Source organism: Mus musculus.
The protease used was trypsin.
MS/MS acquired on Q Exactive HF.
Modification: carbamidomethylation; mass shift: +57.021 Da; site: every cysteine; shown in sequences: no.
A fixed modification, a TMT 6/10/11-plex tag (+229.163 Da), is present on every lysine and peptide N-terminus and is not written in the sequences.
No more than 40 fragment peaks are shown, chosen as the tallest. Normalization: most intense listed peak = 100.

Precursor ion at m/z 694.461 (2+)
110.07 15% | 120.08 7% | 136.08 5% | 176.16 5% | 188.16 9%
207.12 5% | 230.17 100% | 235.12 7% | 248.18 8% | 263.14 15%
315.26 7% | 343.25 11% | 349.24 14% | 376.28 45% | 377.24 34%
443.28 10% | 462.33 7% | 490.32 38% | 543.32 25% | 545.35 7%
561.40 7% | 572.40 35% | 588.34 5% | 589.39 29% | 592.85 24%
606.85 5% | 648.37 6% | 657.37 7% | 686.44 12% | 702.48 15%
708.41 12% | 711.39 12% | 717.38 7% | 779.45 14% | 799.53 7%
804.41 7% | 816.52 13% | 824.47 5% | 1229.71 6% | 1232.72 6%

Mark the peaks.
376.28 -> y1 +K | 572.40 -> y3 +PV | 686.44 -> y4 +N | 799.53 -> y5 +L | 377.24 -> b1 +F | 490.32 -> b2 +L | 589.39 -> b3 +V | 702.48 -> b4 +L | 816.52 -> b5 +N | 349.24 -> a1 | 462.33 -> a2 | 561.40 -> a3 | 120.08 -> imm F | 230.17 -> tag ion

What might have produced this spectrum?
* FLVLNPVK | 0.99

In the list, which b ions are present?
b1, b2, b3, b4 and b5.

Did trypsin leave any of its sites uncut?
None present.

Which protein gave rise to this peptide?
MAP/microtubule affinity-regulating kinase 3 (Mark3, Q03141), residues 287 to 294.